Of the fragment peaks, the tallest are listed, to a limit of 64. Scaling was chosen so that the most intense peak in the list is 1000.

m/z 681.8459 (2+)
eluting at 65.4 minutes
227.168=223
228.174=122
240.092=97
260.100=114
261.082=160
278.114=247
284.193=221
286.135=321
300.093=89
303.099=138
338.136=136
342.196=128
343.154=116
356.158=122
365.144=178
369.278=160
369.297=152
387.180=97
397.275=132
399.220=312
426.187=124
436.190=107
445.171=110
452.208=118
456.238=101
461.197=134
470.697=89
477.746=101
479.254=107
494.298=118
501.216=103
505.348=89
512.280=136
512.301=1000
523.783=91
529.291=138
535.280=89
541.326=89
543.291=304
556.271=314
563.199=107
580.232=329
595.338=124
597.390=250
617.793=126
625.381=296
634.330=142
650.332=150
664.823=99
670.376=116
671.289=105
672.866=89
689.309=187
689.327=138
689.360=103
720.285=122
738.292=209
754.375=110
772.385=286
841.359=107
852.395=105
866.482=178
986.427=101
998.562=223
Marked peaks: 278.114 (y2) | 365.144 (y3) | 580.232 (y5) | 738.292 (y7) | 284.193 (b3) | 397.275 (b4) | 512.301 (b5) | 625.381 (b6) | 563.199 (y5-NH3) | 720.285 (y7-H2O) | 866.482 (b9-H2O) | 597.390 (a6) | 286.135 (internal GID) | 342.196 (internal IDL) | 387.180 (internal DLGT) | 399.220 (internal IGID)
Sequence: IIGIDLGTTNSC[+57.0215]V
Certainty: firm
Mods: carbamidomethylation on C12 | Molecular formula: C57H99N15O21S | Calculated monoisotopic mass: 1361.6861 Da | Precursor mass error: -6.5 ppm | Cleavages seen: 7 of 12 | Protein: Chaperone protein DnaK (dnaK, P0A6Z0) | Taxon: Escherichia coli | Observed mass: 1361.677 Da | Termini: one end was not made by the enzyme

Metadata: The peptides result from digestion with trypsin.